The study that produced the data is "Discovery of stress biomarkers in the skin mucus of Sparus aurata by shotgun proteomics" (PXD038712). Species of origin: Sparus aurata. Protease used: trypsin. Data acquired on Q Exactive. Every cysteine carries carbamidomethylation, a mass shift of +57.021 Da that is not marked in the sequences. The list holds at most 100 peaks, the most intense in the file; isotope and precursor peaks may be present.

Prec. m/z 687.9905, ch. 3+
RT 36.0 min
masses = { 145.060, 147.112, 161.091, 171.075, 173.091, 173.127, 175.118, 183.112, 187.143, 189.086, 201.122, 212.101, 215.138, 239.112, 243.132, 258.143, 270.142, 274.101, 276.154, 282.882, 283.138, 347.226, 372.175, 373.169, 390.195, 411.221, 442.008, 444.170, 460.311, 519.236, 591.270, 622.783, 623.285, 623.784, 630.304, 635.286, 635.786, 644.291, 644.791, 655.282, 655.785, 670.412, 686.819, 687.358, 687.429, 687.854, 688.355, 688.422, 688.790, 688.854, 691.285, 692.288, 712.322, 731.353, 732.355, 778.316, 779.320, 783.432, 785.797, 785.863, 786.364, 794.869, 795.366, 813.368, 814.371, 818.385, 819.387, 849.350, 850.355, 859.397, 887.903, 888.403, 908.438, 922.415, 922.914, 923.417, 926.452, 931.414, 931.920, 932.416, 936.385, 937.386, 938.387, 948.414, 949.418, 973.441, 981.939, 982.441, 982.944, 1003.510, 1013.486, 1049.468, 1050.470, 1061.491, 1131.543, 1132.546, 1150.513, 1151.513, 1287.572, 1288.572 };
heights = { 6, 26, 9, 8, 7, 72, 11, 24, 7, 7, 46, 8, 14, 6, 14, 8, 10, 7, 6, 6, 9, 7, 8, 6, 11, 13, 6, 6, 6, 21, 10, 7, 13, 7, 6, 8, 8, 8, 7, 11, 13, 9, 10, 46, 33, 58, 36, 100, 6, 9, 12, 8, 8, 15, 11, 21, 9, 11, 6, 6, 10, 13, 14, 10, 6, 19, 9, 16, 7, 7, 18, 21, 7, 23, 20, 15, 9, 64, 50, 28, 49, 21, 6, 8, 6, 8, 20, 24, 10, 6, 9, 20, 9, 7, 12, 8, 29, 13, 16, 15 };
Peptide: VTSGESTLHTISASGDENEK
Confidence in the match: very high, 99%
Other possibilities: none close
Modifications: none; Formula: C83H136N24O37; Share of listed intensity explained: 59%; Cleavages seen: 16 of 19; Source protein: Proteoglycan 4-like (LOC115566136, A0A671XEP0); Order not shown by the fragments: S6-L8, G15-D16
Ions assigned:
  145.060 SG internal
  147.112 y1
  161.091 TS-CO internal
  171.075 TS-H2O internal
  173.127 a2
  183.112 b2-H2O
  187.143 TL-CO internal
  189.086 TS internal
  201.122 b2
  215.138 TL internal
  239.112 HT internal
  258.143 y2-H2O
  270.142 b3-H2O
  274.101 SGE internal
  276.154 y2
  373.169 y3-NH3
  390.195 y3
  519.236 y4
  635.286 y12-H2O 2+
  635.786 y12-H2O 2+ iso1
  644.291 y12 2+
  644.791 y12 2+ iso1
  691.285 y6
  692.288 y6 iso1
  778.316 y7
  779.320 y7 iso1
  785.863 y15-H2O 2+
  786.364 y15-NH3 2+
  794.869 y15 2+
  795.366 y15 2+ iso1
  849.350 y8
  850.355 y8 iso1
  859.397 y16 2+
  887.903 y17 2+
  888.403 y17 2+ iso1
  922.415 y18-H2O 2+
  922.914 y18-H2O 2+ iso1
  923.417 y18-H2O 2+ iso2
  931.414 y18 2+
  931.920 y18 2+ iso1
  932.416 y18 2+ iso2
  936.385 y9
  937.386 y9 iso1
  938.387 y9 iso2
  981.939 y19 2+
  982.441 y19 2+ iso1
  982.944 y19 2+ iso2
  1013.486 b10
  1049.468 y10
  1050.470 y10 iso1
  1150.513 y11
  1151.513 y11 iso1
  1287.572 y12
  1288.572 y12 iso1